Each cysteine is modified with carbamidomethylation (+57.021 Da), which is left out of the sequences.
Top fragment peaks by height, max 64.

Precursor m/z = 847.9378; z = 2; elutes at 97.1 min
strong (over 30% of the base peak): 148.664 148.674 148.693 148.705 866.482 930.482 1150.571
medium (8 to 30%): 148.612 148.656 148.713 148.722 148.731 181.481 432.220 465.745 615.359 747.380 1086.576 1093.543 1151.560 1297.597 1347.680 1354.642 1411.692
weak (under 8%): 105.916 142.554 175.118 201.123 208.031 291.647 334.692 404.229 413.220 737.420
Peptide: LGIGGFGYPAM(ox)AAINAR [99%]
Mods: oxidation on M11; Elemental formula: C76H119N21O21S; Monoisotopic mass: 1693.8610 Da; Cleavages seen: 8 of 16; Protein match: Protein disulfide-isomerase A6 (PDIA6, Q15084); Residues: 349-365; Observed mass: 1693.861 Da; Peptide ends: one end was not made by the enzyme; Order not shown by the fragments: L1-I3, G5-F6, P9-M11, A13-A16
Annotation:
ion	m/z
y1	175.118
y9(2+)	465.745
y6	615.359
b8-H2O	747.380
y9-CH4SO	866.482
y9	930.482
y11-CH4SO	1086.576
y10	1093.543
y11	1150.571
b12	1151.560
y14-CH4SO	1347.680
y13	1354.642
y14	1411.692

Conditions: The sample under study is from Homo sapiens. Recorded for this sample: strain: HEK293T; material: cells; genotype: overexpression of FLAG-tagged LARS; extract: anti-FLAG affinity purification, in-gel digest of LARS band. Cleavage enzyme: trypsin. Spectrometer: Orbitrap Eclipse.